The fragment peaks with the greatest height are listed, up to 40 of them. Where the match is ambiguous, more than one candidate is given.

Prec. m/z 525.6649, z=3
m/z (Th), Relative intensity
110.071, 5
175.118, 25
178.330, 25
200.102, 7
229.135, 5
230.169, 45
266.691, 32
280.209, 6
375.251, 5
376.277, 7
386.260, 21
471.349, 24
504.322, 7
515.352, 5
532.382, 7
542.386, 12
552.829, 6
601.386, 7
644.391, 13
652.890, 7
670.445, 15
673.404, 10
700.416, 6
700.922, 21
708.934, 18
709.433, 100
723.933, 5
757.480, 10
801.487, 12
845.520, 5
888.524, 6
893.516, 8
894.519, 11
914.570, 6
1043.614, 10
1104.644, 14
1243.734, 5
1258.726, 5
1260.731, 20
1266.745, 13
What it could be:
1) LK[TMT6plex]AQMIEK[TMT6plex]R [99%]
Monoisotopic mass: 1573.9744 Da; Bonds covered: 7 of 8; Stretches of unproven order: L1-K2
Annotated peaks: 175.12 -> y1 | 532.38 -> y2 | 266.69 -> y2(2+) | 1104.64 -> y7 | 552.83 -> y7(2+) | 471.35 -> b2 | 542.39 -> b3 | 670.45 -> b4 | 801.49 -> b5 | 914.57 -> b6 | 1043.61 -> b7 | 515.35 -> y2-NH3 | 644.39 -> y3-NH3 | 757.48 -> y4-NH3 | 888.52 -> y5-NH3 | 230.17 -> cleaved tag

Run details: The sample was taken from Homo sapiens. Enzymatic digestion was performed using trypsin. Run on Orbitrap Fusion Lumos, fragmented with HCD.